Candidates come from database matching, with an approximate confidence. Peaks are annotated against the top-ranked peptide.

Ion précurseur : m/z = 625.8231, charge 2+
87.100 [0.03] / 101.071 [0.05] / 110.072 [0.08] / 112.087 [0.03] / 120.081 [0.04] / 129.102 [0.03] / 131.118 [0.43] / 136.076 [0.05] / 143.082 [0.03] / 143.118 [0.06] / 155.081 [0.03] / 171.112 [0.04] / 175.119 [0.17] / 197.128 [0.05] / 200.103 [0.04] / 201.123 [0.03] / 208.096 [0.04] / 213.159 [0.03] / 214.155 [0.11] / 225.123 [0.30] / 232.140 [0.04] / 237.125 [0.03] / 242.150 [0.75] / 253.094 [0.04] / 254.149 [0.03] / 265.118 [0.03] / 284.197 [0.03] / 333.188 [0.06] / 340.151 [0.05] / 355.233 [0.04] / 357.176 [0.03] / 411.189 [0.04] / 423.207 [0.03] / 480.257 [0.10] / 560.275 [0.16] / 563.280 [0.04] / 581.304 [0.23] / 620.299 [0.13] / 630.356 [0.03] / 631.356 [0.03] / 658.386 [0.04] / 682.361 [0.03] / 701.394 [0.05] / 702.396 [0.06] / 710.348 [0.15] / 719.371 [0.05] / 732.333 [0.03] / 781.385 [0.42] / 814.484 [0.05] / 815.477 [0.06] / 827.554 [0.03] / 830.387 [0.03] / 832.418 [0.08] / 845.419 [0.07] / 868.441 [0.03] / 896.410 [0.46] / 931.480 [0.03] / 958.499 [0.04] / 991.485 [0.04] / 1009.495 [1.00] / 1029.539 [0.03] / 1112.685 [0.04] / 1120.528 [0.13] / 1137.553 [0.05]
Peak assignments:
- 175.119: y1
- 232.140: y2
- 333.188: y3
- 480.257: y4
- 581.304: y5
- 710.348: y6
- 781.385: y7
- 896.410: y8
- 1009.495: y9
- 1137.553: y10
- 242.150: b2
- 355.233: b3
- 991.485: y9-H2O
- 1120.528: y10-NH3
- 560.275: y10-H2O++
- 225.123: b2-NH3
- 214.155: a2
- 357.176: int QLD
- 101.071: imm. Q
- 112.087: imm. R-NH3
- 120.081: imm. F
Assignment: IQLDAETFTGR (prob. 99%)
PTMs: none
Elemental formula: C54H87N15O19
Theoretical neutral mass: 1249.6303 Da
Explained intensity: 66%
Backbone bonds with an ion: 10 of 10
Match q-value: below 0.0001
Protein match: Epimerase/dehydratase (FRAAL6256, Q0RCE6)
Protein positions: 304-314

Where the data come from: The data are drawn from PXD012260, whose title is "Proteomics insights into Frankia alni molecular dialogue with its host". Sample species: Frankia alni ACN14a. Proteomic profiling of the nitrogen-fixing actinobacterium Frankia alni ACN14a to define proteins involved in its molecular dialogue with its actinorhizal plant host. Conditions of this sample: strain: ACN14a. The proteins were cleaved with trypsin. Source instrument: Q Exactive.